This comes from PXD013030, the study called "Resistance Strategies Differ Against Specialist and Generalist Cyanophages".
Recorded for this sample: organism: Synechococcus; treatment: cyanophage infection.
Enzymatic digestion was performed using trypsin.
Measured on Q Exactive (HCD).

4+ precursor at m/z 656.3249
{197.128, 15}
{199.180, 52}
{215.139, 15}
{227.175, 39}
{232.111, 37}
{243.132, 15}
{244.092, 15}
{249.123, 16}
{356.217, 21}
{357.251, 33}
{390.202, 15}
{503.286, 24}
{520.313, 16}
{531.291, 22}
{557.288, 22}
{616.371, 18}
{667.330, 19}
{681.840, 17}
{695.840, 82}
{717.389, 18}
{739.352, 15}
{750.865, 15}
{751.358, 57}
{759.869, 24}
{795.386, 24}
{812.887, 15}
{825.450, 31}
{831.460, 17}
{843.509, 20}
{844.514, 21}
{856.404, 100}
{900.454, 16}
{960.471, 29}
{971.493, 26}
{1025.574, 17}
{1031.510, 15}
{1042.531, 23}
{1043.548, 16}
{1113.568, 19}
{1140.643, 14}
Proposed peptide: LLEFLSSDQAQGGYAAANHEYPLK
Posterior probability: 99%
Monoisotopic mass: 2621.2762 Da
Precursor mass error: -2.2 ppm
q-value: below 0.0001
Annotation: 199.180 [a2], 215.139 [int. LE-28], 227.175 [b2], 243.132 [int. LE], 244.092 [int. DQ], 356.217 [b3], 357.251 [y3], 390.202 [int. LEF], 503.286 [b4], 520.313 [y4], 557.288 [y10^2+], 616.371 [b5], 667.330 [y12^2+], 695.840 [y13^2+], 750.865 [y14-18^2+], 751.358 [y14-17^2+], 759.869 [y14^2+], 795.386 [y15^2+], 900.454 [y7], 971.493 [y8], 1042.531 [y9], 1113.568 [y10]